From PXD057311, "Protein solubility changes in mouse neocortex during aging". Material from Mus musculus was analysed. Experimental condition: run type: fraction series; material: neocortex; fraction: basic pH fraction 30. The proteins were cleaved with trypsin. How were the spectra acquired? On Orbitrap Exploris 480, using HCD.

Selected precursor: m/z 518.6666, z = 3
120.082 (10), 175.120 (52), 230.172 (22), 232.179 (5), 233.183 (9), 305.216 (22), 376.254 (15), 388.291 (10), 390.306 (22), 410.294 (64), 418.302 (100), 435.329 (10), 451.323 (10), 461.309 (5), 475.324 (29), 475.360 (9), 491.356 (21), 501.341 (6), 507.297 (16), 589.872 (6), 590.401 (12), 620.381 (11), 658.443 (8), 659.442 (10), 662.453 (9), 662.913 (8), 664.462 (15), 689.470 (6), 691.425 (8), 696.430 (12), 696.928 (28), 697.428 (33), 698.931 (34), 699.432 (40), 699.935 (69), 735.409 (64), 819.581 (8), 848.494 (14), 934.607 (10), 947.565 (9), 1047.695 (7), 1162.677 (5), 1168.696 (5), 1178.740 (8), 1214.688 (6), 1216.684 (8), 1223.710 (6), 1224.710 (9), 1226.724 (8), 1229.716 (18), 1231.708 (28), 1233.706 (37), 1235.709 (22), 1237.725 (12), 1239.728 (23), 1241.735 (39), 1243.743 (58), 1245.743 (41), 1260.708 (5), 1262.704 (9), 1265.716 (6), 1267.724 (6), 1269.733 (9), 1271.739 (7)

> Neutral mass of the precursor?
The neutral mass is 1552.978 Da, from (m/z − 1.00728) × 3.

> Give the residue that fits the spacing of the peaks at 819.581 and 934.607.
The separation is 115.026, consistent with aspartate (D) at residue mass 115.027.

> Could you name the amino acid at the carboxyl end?
It is arginine (R).

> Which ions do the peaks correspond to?
175.120 y1; 305.216 intact tag; 376.254 b1; 410.294 y4^2; 507.297 b2; 589.872 y7^2; 590.401 y2-NH3; 620.381 b3; 689.470 y3-NH3; 735.409 b4; 819.581 y4; 848.494 b5; 934.607 y5; 947.565 b6; 1047.695 y6; 1178.740 y7

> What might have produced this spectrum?
[TMTpro]-AMLDIVK[TMTpro]R (very strong, 99%)

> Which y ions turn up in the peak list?
y1, y4, y5, y6 and y7.

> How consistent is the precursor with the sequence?
The m/z should be 518.6613 in theory, so the error is +10.3 ppm.